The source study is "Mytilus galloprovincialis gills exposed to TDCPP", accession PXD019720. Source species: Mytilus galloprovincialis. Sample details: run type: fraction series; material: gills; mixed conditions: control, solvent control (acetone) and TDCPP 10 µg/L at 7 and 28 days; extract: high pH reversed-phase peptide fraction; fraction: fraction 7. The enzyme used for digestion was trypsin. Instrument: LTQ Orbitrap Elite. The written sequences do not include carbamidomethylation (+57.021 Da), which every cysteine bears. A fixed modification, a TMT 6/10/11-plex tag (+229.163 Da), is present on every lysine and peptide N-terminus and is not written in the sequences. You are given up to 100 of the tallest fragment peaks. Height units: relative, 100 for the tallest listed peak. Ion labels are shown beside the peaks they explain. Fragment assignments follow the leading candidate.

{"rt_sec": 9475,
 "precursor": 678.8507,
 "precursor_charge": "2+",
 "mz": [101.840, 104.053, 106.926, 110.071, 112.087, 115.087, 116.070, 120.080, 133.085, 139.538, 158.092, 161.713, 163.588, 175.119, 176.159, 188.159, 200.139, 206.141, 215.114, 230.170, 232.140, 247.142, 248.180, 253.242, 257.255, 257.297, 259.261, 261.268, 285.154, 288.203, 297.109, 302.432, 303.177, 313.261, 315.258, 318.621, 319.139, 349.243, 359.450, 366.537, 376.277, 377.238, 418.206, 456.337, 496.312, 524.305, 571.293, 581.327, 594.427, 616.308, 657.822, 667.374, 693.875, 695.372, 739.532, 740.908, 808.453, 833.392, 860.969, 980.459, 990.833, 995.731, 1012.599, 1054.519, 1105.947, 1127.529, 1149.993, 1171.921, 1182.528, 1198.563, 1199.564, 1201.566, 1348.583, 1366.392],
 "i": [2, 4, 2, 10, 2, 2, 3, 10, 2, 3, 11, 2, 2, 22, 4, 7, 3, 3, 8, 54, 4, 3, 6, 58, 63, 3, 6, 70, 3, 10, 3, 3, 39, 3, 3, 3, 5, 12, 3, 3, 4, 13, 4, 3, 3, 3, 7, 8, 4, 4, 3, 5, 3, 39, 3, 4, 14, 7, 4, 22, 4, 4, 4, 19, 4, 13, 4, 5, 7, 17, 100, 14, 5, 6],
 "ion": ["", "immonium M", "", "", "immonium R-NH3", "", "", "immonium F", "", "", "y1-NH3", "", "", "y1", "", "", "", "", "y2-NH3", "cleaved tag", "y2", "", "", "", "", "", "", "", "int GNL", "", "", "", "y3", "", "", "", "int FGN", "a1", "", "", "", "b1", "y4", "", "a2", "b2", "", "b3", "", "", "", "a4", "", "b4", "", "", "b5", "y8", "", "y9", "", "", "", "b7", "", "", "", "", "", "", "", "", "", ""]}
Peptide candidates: {"FFGNLMDAGR": "99%"}
Modified residues: only the fixed ones
Calculated mass: 1355.6859 Da
Precursor mass error: +0.7 ppm
Explained intensity: 38%
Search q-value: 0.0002
Order taken from the database: none